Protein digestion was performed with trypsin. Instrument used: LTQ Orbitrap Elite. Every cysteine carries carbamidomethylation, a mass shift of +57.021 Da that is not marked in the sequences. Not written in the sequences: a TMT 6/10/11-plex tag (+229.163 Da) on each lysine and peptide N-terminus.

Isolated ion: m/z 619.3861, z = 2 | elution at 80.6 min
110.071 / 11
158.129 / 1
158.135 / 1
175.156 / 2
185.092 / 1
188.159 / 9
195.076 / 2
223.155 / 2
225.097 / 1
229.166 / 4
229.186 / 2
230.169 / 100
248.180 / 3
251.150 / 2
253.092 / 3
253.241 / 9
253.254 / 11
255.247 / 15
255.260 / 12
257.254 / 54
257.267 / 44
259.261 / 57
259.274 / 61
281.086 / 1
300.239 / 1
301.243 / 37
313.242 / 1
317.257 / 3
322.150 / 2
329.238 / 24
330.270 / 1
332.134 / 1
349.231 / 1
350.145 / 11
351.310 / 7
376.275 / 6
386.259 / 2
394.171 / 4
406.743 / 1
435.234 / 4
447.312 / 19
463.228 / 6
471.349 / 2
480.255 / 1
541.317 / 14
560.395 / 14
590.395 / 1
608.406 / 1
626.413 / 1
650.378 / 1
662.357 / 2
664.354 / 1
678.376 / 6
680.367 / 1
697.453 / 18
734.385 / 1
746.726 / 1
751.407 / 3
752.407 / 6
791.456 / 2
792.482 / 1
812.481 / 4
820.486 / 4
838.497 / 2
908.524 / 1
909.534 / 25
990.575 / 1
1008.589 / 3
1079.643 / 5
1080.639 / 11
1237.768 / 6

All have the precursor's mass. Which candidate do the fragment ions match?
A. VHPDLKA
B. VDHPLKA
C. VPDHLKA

C, which is VPDHLKA.

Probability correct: 0.95
Labelled peaks:
- 230.17: intact tag
- 301.24: a1
- 909.53: y6
- 329.24: b1
- 447.31: y2
- 697.45: y4
- 541.32: b3
- 560.40: y3
- 110.07: immonium H
- 350.15: internal PDH
- 678.38: b4
- 463.23: internal PDHL
- 1237.77: parent
- 820.49: internal PDHLK
- 812.48: y5
- 791.46: b5
- 650.38: a4
- 349.23: y4(2+)
- 406.74: y5(2+)
- 608.41: internal HLK